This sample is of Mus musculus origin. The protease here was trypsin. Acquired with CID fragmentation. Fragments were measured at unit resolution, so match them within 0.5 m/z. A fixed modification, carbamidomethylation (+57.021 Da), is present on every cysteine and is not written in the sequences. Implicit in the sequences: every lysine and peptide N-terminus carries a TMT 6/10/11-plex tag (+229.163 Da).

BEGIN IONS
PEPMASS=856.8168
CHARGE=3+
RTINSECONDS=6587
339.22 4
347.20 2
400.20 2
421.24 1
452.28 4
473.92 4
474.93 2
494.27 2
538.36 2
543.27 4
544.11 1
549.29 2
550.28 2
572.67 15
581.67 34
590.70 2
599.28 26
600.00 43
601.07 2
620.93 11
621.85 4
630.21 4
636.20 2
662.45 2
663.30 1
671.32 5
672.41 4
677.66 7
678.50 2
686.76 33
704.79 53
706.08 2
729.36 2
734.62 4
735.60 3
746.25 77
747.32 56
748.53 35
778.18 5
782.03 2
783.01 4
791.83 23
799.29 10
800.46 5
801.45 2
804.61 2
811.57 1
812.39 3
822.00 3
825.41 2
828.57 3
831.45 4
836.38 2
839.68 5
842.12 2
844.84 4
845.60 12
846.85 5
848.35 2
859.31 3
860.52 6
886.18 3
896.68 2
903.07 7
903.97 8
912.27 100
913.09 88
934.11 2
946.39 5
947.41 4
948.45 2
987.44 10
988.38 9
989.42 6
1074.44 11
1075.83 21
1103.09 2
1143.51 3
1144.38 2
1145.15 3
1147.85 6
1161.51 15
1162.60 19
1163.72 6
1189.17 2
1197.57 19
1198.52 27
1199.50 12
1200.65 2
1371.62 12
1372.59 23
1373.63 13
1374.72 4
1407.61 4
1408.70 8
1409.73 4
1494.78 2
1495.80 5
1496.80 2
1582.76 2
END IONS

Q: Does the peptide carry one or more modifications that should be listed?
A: No modifications to list.

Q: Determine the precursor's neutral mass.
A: In daltons, 2567.429, from (m/z − 1.00728) × 3.

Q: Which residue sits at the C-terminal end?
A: Residue: arginine (R).

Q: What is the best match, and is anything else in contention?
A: VTIQQFQSPLPIQIPSSQATR (confidence 99%)

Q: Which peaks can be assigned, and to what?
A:
  912.27 b14²⁺
  746.25 y7
  704.79 y13²⁺
  686.76 b10²⁺
  599.28 y11²⁺
  791.83 b12²⁺
  1197.57 y11
  1161.51 b8
  1371.62 b10
  1074.44 b7
  799.29 b5
  987.44 y9
  946.39 b6
  671.32 b4
  800.46 b5 M+1
  1407.61 y13
  543.27 b3
  947.41 b6 M+1
  859.31 y8
  1143.51 b8-H2O
  1144.38 b8-H2O M+1
  544.11 b3 M+1

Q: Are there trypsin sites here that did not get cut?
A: No missed sites.

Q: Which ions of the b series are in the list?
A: b3, b4, b5, b6, b7, b8, b10, b12 and b14.

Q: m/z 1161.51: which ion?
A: That's b8 at m/z 1161.51, in other words the first 8 residues (VTIQQFQS), charge 1+.

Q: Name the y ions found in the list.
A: y7, y8, y9, y11 and y13.